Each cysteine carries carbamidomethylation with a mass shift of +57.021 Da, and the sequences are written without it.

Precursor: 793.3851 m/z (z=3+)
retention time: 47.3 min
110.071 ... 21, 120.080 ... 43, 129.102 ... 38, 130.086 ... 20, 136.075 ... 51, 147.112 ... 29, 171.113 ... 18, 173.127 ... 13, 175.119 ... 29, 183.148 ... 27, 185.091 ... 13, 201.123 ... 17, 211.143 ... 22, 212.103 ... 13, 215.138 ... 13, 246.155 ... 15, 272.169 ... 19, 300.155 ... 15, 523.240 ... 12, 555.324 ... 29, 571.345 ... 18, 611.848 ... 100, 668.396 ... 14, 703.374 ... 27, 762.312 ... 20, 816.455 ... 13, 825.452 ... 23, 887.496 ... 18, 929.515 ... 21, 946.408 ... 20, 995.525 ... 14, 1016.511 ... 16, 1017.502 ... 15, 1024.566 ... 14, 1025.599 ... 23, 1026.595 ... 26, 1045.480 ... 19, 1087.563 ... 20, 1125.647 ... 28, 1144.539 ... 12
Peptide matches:
#1 PLGEGCFGQVVM[+15.9949]AEAIGIDKDR: 0.90
Bonds covered: 9 of 21 | Observed mass: 2377.133 Da
Peak identities:
m/z 120.080: imm F
m/z 175.119: y1
m/z 183.148: a2
m/z 703.374: y6
m/z 211.143: b2
m/z 946.408: b9
m/z 1087.563: y10
m/z 1045.480: b10
m/z 887.496: y8
m/z 300.155: int(LGE)
m/z 816.455: y7
m/z 1144.539: b11

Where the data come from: The sample originates from Homo sapiens. For digestion, trypsin was used. The mass spectrometer used was Orbitrap Exploris 480, with HCD as the fragmentation method.